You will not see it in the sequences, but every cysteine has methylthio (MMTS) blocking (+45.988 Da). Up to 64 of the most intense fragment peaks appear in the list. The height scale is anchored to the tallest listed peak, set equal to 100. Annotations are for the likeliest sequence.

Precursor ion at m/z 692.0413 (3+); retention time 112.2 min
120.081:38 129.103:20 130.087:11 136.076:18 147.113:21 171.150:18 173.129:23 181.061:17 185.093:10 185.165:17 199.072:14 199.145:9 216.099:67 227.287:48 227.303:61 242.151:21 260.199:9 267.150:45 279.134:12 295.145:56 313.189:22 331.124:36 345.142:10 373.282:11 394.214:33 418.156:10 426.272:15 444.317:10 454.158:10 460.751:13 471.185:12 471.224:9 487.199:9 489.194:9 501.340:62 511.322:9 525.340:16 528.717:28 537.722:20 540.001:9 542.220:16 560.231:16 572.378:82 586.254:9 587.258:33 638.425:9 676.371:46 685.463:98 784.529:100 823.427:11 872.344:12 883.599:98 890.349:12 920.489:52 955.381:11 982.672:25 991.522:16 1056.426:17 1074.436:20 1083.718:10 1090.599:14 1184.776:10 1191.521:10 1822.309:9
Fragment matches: 147.113 is y1, 260.199 is y2, 373.282 is y3, 444.317 is y4, 501.340 is y5, 572.378 is y6, 685.463 is y7, 784.529 is y8, 883.599 is y9, 982.672 is y10, 1083.718 is y11, 1184.776 is y12, 216.099 is b2, 331.124 is b3, 418.156 is b4, 489.194 is b5, 560.231 is b6, 890.349 is b10, 1191.521 is b13, 129.103 is y1-H2O, 130.087 is y1-NH3, 199.072 is b2-NH3, 471.185 is b5-H2O, 542.220 is b6-H2O, 872.344 is b10-H2O, 1074.436 is b12-H2O, 171.150 is int(VV-CO), 199.145 is int(VV), 242.151 is int(IAG), 313.189 is int(IAGA), 345.142 is int(DSAA)
Proposed peptide: SQDSAAGDGTTTVVVIAGALLK (confidence 99%)
Calculated monoisotopic mass: 2073.0954 Da | Precursor mass error: +3.2 ppm | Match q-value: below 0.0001 | Observed mass: 2073.102 Da

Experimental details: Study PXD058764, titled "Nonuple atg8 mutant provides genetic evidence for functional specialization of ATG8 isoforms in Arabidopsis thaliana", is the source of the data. Material from Arabidopsis thaliana was analysed. The sample: strain: Col-0; material: seedlings, 7-day-old; extract: streptavidin pull-down of biotinylated proteins, on-bead trypsin digest. Digestion of the proteins employed trypsin. Instrument: Orbitrap Exploris 480 (fragmentation by HCD).